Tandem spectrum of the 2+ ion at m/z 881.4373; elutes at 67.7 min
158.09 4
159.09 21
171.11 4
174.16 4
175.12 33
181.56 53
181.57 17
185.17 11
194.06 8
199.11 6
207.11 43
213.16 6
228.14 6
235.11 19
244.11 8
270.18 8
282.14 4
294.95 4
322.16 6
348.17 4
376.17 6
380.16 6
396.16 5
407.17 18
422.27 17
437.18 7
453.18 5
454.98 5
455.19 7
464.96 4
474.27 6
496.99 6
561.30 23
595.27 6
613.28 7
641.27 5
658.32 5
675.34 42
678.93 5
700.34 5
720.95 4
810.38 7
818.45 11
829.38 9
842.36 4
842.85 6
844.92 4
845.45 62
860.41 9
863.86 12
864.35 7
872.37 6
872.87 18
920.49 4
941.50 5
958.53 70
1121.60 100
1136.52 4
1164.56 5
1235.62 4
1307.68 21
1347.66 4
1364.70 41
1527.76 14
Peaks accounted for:
ion	m/z
y1-NH3	158.09
imm(W)	159.09
y1	175.12
a2	207.11
b2	235.11
internal GW	244.11
b3-H2O	380.16
internal YGW	407.17
b4-H2O	437.18
b4	455.19
y3	474.27
y4	561.30
a5	613.28
b5	641.27
y5-NH3	658.32
y5	675.34
y6	845.45
y7-NH3	941.50
y7	958.53
y8	1121.60
y9	1307.68
y10-NH3	1347.66
y10	1364.70
y11	1527.76
Candidate: SFYGWYLK[Acetyl]NSK[Acetyl]ER (90%)
Modifications: acetylation on K8 and acetylation on K11
Formula: C83H116N20O23
Calculated monoisotopic mass: 1760.8522 Da
Error: +4.4 ppm
Explained intensity: 64%
Bond coverage: 10 of 12
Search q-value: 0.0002
From protein: RNA polymerase-associated protein CTR9 (CTR9, P89105)
Location: 613-625
Protein's organism: Saccharomyces cerevisiae
Order taken from the database: S1-F2, K11-E12

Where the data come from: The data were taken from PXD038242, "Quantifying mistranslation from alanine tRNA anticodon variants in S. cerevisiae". Species of origin: Saccharomyces cerevisiae. Proteins were subjected to digestion with trypsin. The mass spectrometer used was Orbitrap Eclipse, with HCD as the fragmentation method.